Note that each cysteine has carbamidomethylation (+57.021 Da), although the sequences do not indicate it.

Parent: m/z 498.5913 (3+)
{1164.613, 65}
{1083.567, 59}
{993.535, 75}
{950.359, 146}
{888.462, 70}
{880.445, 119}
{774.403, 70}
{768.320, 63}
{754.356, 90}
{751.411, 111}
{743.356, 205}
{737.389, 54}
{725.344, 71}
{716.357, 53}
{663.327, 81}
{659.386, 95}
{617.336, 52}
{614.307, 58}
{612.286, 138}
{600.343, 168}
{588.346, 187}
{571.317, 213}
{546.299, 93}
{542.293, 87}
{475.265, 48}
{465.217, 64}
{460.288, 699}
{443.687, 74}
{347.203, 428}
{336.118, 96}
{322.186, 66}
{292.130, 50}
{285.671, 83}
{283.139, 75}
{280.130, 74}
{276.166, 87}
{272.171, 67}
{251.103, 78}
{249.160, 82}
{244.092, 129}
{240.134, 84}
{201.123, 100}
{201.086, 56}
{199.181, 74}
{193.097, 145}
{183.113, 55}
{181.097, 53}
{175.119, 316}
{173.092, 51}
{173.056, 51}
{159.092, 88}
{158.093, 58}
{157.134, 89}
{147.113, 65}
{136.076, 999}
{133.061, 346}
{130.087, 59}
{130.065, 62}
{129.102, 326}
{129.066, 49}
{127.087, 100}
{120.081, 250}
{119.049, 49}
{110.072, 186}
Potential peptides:
  DQEKLEYQLATR [0.99]
Mods: none
Explained intensity: 47%
Bond coverage: 9 of 11
From protein: Transaldolase (tal, Q9I047)
Protein positions: 295-306
Identified fragments: y1 175.119, y2 276.166, y3 347.203, y4 460.288, y5 588.346, y6 751.411, y7 880.445, y8 993.535, b2 244.092, b6 743.356, y1-17 158.093, y5-17 571.317, y5-18(2+) 285.671, b6-18 725.344, internal-AT 173.092, internal-YQ 292.130, imm. Y 136.076

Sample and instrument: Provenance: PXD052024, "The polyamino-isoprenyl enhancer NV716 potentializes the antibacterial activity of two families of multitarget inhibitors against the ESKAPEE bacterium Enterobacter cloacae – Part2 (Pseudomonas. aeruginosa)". The sample was sourced from Pseudomonas aeruginosa BWHPSA046. Sample conditions: strain: PAO1; material: total cell lysate; extract: streptavidin enrichment of desthiobiotin-clicked proteins. Proteins were subjected to digestion with trypsin. The spectra were recorded on Q Exactive Plus. Where isotope peaks gave a fragment's charge, it was converted to its singly charged m/z.